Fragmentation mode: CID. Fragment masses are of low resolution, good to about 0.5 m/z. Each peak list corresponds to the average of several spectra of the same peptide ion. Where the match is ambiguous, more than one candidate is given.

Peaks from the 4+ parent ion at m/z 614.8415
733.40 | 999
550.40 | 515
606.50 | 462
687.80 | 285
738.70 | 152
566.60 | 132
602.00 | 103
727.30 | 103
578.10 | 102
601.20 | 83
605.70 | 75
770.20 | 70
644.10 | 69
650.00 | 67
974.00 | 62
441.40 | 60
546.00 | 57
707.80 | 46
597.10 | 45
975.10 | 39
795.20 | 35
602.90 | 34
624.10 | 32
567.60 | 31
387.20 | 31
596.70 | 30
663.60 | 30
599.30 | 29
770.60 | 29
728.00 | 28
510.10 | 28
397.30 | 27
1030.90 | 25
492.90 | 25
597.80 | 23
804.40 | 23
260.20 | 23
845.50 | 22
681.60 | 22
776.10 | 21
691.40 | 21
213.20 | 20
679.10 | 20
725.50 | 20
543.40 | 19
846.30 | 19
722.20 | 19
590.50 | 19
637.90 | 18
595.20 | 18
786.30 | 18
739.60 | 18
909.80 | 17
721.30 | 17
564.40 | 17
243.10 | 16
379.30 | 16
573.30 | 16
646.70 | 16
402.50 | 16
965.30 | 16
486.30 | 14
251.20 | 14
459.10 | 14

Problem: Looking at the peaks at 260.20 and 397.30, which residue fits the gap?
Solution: A gap of 137.10 fits histidine (H), residue mass 137.06.

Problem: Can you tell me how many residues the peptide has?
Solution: The peptide has 20 residues.

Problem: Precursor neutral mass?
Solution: That works out to 2455.337 Da: (m/z − 1.00728) × 4.

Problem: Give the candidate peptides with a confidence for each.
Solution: MQHLEQTLTKDLISRFLLNR
Match probability: 0.99

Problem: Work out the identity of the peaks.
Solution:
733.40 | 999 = y18+++
550.40 | 515 = unassigned
606.50 | 462 = unassigned
687.80 | 285 = y11++ or y17+++
738.70 | 152 = y12++
566.60 | 132 = y9++
602.00 | 103 = unassigned
727.30 | 103 = y18-H2O+++
578.10 | 102 = unassigned
601.20 | 83 = unassigned
605.70 | 75 = unassigned
770.20 | 70 = unassigned
644.10 | 69 = unassigned
650.00 | 67 = unassigned
974.00 | 62 = y16++
441.40 | 60 = unassigned
546.00 | 57 = unassigned
707.80 | 46 = unassigned
597.10 | 45 = unassigned
975.10 | 39 = unassigned
795.20 | 35 = y13++
602.90 | 34 = unassigned
624.10 | 32 = y10++
567.60 | 31 = unassigned
387.20 | 31 = unassigned
596.70 | 30 = unassigned
663.60 | 30 = b11++
599.30 | 29 = unassigned
770.60 | 29 = unassigned
728.00 | 28 = unassigned
510.10 | 28 = unassigned
397.30 | 27 = b3
1030.90 | 25 = unassigned
492.90 | 25 = unassigned
597.80 | 23 = unassigned
804.40 | 23 = unassigned
260.20 | 23 = b2
845.50 | 22 = y14++
681.60 | 22 = unassigned
776.10 | 21 = unassigned
691.40 | 21 = unassigned
213.20 | 20 = unassigned
679.10 | 20 = unassigned
725.50 | 20 = unassigned
543.40 | 19 = unassigned
846.30 | 19 = unassigned
722.20 | 19 = unassigned
590.50 | 19 = unassigned
637.90 | 18 = unassigned
595.20 | 18 = unassigned
786.30 | 18 = unassigned
739.60 | 18 = unassigned
909.80 | 17 = unassigned
721.30 | 17 = unassigned
564.40 | 17 = unassigned
243.10 | 16 = unassigned
379.30 | 16 = unassigned
573.30 | 16 = unassigned
646.70 | 16 = unassigned
402.50 | 16 = unassigned
965.30 | 16 = unassigned
486.30 | 14 = unassigned
251.20 | 14 = unassigned
459.10 | 14 = unassigned

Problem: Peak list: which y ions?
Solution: y9, y10, y12, y13, y14, y16 and y18.

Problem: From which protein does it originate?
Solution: Alpha-1-antiproteinase (Serpina1, P17475), residues 278 to 297.

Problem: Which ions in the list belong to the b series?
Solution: b2, b3 and b11.